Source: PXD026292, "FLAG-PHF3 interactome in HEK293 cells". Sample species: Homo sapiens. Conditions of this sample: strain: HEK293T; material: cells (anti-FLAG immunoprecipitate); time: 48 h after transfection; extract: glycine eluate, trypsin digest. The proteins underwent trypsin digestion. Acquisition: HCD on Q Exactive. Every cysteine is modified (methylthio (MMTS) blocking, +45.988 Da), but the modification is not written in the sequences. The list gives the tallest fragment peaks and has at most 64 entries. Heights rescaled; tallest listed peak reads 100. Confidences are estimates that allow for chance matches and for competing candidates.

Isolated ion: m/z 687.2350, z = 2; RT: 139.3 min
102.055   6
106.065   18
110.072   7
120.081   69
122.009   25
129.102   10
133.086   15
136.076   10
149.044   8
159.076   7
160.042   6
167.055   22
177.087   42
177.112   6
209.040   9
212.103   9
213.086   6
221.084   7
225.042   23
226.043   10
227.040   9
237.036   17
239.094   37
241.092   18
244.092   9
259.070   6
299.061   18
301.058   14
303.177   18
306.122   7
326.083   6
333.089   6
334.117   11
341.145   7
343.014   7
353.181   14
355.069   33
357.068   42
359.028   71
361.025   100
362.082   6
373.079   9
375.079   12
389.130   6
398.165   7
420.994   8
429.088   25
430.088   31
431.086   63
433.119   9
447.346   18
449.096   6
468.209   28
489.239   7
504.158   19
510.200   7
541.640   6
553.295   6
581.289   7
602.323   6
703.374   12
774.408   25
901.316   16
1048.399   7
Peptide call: DPCAAPNEGFCSA, probability 95%
Intensity explained: 17%
Backbone bonds with an ion: 7 of 12
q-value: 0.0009
Taxon: Homo sapiens
Explained peaks: F immonium = 120.081, y(2) = 177.087, b(5) = 504.158, b(9) = 901.316, b(4) = 433.119, y(2)-H2O = 159.076, b(2) = 213.086, y(3) = 326.083, E immonium = 102.055, b(3) = 362.082